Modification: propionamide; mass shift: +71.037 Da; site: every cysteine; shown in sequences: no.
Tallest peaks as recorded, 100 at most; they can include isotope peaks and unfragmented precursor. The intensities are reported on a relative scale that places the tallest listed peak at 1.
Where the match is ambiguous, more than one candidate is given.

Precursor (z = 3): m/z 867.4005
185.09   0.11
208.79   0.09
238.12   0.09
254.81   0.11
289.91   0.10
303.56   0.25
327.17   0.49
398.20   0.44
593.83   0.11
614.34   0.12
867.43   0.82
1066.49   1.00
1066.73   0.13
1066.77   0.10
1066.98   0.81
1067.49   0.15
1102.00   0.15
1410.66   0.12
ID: (ac)-AAAAAAPGPGSGPGDSPEGPEAEGPERR, probability 60%; or anything else, probability 40%
Measured neutral mass: 2599.180 Da
Identified fragments: 185.09 [b2] | 327.17 [b4] | 398.20 [b5] | 614.34 [y5] | 1066.49 [y22^2+] | 1066.98 [y22^2+ iso1] | 1067.49 [y22^2+ iso2] | 1102.00 [y23^2+] | 1410.66 [y13]

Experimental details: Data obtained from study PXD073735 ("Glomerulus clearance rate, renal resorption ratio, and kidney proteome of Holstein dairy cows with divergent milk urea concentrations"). The specimen is from Bos taurus. Peptides were produced with trypsin as the protease. Recorded on Q Exactive HF.